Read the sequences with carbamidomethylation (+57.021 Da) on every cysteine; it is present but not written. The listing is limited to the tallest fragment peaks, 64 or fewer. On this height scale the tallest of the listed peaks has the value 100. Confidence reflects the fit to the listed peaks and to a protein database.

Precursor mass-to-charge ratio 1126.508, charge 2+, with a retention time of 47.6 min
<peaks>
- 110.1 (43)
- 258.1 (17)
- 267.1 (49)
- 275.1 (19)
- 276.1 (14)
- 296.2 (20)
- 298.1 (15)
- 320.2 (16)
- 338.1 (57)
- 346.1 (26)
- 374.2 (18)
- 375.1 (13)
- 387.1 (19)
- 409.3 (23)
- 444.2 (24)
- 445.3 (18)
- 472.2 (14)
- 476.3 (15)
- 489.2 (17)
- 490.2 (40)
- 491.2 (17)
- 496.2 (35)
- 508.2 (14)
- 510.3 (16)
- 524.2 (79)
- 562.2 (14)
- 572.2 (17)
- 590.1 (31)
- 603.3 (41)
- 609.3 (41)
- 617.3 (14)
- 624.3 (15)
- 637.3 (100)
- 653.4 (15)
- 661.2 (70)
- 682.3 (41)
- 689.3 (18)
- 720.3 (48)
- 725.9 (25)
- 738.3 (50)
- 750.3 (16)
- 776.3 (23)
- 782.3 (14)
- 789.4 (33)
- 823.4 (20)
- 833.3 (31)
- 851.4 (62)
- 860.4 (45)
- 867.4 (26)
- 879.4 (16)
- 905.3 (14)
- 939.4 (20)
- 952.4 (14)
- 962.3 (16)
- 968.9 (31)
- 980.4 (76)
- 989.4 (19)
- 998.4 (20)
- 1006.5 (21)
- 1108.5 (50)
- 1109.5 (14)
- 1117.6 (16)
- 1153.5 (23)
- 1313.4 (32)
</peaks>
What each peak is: imm H 110.1 | y3-NH3 258.1 | y3 275.1 | b3-H2O 298.1 | b4 476.3 | a6 562.2 | b6-H2O 572.2 | b6 590.1 | y6 661.2 | b7 689.3 | y12++ 725.9 | y7 776.3 | y13++ 782.3 | y15++ 860.4 | y8 905.3 | b9 939.4 | y17++ 968.9 | y9-NH3 or b17++ 989.4 | y9 1006.5 | p-H2O++ 1117.6 | y10 1153.5 | y11 1313.4
Rank 1: VTDCGGVLHCFTEDRETAGK
Confidence: 0.99
Other possibilities: -
Mods: only the fixed ones
Calculated monoisotopic mass: 2250.9998 Da
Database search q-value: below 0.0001

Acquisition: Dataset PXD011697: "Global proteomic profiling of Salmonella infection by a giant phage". Sampled organism(s): Salmonella phage SPN3US. Sample conditions: material: cells; medium: M9CA medium with glucose. The digesting enzyme was trypsin. Which instrument? Orbitrap Fusion Lumos. Fragments were measured at unit resolution, so match them within 0.5 m/z.